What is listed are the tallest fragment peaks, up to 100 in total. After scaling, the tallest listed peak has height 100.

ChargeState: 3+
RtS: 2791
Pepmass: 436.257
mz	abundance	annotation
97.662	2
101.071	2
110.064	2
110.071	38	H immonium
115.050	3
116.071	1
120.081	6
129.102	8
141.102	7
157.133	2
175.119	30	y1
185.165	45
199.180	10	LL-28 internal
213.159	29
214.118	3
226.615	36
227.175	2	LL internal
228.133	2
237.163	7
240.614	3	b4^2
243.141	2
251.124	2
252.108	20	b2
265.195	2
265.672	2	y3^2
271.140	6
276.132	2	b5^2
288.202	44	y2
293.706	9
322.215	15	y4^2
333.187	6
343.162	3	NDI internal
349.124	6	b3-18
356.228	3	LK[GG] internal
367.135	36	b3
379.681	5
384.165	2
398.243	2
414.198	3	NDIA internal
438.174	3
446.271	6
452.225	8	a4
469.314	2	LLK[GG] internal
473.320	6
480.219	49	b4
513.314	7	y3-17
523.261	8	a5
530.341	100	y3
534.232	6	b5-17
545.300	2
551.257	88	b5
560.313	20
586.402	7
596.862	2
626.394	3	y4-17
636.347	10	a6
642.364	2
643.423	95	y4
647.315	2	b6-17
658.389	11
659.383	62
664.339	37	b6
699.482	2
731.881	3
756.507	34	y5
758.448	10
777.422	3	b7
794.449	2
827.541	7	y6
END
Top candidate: HNDIALLK[GG]IR - confident, 99%
Calculated monoisotopic mass: 1305.7517 Da; Explained intensity: 67%; Bond coverage: 8 of 9; Taxon: Mus musculus; Residues whose order the peaks leave open: H1-N2

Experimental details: The sample is from Mus musculus. Recorded for this sample: material: macrophages; treatment: interleukin-4; extract: K-ε-GG ubiquitin remnant peptide enrichment. Peptides were generated by digestion with trypsin. Which instrument and fragmentation? Q Exactive and HCD.